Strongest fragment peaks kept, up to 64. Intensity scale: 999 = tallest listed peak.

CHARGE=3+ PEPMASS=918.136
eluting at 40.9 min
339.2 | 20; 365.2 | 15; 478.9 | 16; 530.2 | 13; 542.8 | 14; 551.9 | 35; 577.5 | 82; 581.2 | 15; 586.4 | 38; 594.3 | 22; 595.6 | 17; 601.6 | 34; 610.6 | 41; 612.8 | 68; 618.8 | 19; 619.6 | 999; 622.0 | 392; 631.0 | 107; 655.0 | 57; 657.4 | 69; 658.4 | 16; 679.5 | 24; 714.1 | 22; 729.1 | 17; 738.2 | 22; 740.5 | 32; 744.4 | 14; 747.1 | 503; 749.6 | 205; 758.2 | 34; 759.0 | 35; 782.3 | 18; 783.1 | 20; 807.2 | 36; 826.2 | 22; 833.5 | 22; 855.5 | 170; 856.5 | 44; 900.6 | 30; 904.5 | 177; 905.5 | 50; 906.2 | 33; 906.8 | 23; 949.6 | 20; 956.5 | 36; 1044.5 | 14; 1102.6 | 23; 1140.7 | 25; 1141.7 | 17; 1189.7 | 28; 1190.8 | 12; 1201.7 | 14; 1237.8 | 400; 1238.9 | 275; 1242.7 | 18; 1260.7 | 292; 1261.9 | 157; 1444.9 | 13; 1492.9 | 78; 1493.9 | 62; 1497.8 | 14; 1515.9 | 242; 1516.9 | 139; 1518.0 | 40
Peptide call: (tmt)-AQTSTDAPTSAPSAPPSTPTPSAGK(ac)R
Estimated confidence: 99%
Molecular formula: C113[13C]4H191N32[15N]O43
Calculated monoisotopic mass: 2751.3878 Da
Share of listed intensity explained: 75%
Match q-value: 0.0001
From protein: SURP and G-patch domain-containing protein 1 (SUGP1, Q8IWZ8)
Residues: 99-124
Precursor neutral mass: 2751.386 Da
Residues whose order the peaks leave open: A1-D6, P8-T9, P12-S13, P16-S17, P19-T20, P21-R26
Peak assignments:
  619.6 y12++
  631.0 b11++
  655.0 y13++
  657.4 y6
  658.4 y6 isotope
  714.1 b13-H2O++
  740.5 y7-H2O
  747.1 y15++
  749.6 b14-H2O++
  807.2 b15++
  826.2 y17++
  833.5 b6
  855.5 y8
  856.5 y8 isotope
  904.5 b7
  905.5 b7 isotope
  949.6 b18++
  956.5 y9
  1102.6 b9
  1189.7 b10
  1190.8 b10 isotope
  1237.8 y12
  1238.9 y12 isotope
  1260.7 b11
  1444.9 b13
  1492.9 y15
  1493.9 y15 isotope
  1515.9 b14
  1516.9 b14 isotope

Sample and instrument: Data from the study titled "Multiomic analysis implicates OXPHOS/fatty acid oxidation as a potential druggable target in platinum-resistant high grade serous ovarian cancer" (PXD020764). The analysed material came from Homo sapiens. Protease: trypsin. Instrument used: Orbitrap Fusion. Fragmentation used: CID. Fragment masses are of low resolution, good to about 0.5 m/z.